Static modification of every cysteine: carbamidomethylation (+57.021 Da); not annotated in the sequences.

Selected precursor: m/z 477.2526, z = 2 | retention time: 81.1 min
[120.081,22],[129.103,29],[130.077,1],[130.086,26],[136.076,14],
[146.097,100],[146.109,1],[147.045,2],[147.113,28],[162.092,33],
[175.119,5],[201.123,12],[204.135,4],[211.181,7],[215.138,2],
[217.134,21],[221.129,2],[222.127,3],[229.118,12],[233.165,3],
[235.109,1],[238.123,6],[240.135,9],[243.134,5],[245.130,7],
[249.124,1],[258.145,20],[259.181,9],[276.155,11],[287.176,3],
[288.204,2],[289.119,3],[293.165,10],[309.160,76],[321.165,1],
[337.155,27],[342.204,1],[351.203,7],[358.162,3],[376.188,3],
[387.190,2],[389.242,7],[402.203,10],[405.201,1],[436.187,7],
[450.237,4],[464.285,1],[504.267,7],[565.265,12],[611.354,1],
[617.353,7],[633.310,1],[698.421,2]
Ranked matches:
1) (+26.02)-YFLDIEK | 0.85
Theoretical neutral mass: 952.4906 Da | Matched intensity: 61% | Protein match: Glucosamine-6-phosphate deaminase (nagB, Q73QV6)
Marked peaks:
[120.081,22] "immonium F",[129.103,29] "y1-18",[130.077,1] "unassigned",[130.086,26] "y1-17",[136.076,14] "immonium Y",
[146.097,100] "unassigned",[146.109,1] "unassigned",[147.045,2] "unassigned",[147.113,28] "y1",[162.092,33] "a1",
[175.119,5] "unassigned",[201.123,12] "int. LD-28",[204.135,4] "unassigned",[211.181,7] "unassigned",[215.138,2] "int. IE-28",
[217.134,21] "unassigned",[221.129,2] "unassigned",[222.127,3] "unassigned",[229.118,12] "int. LD",[233.165,3] "unassigned",
[235.109,1] "unassigned",[238.123,6] "unassigned",[240.135,9] "unassigned",[243.134,5] "int. IE",[245.130,7] "unassigned",
[249.124,1] "unassigned",[258.145,20] "y2-18",[259.181,9] "unassigned",[276.155,11] "y2",[287.176,3] "unassigned",
[288.204,2] "unassigned",[289.119,3] "unassigned",[293.165,10] "unassigned",[309.160,76] "a2",[321.165,1] "unassigned",
[337.155,27] "b2",[342.204,1] "int. LDI",[351.203,7] "unassigned",[358.162,3] "int. DIE",[376.188,3] "int. FLD",
[387.190,2] "unassigned",[389.242,7] "y3",[402.203,10] "unassigned",[405.201,1] "unassigned",[436.187,7] "unassigned",
[450.237,4] "b3",[464.285,1] "unassigned",[504.267,7] "y4",[565.265,12] "b4",[611.354,1] "unassigned",
[617.353,7] "y5",[633.310,1] "unassigned",[698.421,2] "unassigned"

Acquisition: In terms of species, the sample is from Treponema denticola ATCC 35405. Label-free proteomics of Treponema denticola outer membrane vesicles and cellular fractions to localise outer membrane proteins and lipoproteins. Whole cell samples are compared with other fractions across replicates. The sample: strain: ATCC 35405. Digestion enzyme: trypsin. Recorded with HCD fragmentation (instrument: Q Exactive).